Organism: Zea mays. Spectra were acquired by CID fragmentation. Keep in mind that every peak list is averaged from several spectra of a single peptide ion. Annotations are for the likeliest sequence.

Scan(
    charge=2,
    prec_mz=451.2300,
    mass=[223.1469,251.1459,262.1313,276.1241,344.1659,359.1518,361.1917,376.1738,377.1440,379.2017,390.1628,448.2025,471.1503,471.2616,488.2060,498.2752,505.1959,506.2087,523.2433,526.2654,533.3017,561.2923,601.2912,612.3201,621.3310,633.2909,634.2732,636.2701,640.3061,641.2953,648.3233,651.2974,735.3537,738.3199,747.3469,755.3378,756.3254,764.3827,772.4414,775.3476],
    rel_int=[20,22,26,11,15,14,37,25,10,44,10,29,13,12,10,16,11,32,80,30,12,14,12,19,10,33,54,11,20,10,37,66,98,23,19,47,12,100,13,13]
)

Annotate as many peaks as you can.
223.1469: a2
251.1459: b2
262.1313: y2
276.1241: internal QF
359.1518: y3-NH3
361.1917: b3-H2O
376.1738: y3
377.1440: internal FND
379.2017: b3
498.2752: a4
505.1959: internal QFND
506.2087: y4-NH3
523.2433: y4
526.2654: b4
612.3201: a5
633.2909: y5-H2O
634.2732: y5-NH3
640.3061: b5
651.2974: y5
738.3199: b6-NH3
747.3469: y6-NH3
755.3378: b6
764.3827: y6

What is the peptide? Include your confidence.
HLQFNDK
Certainty: 99%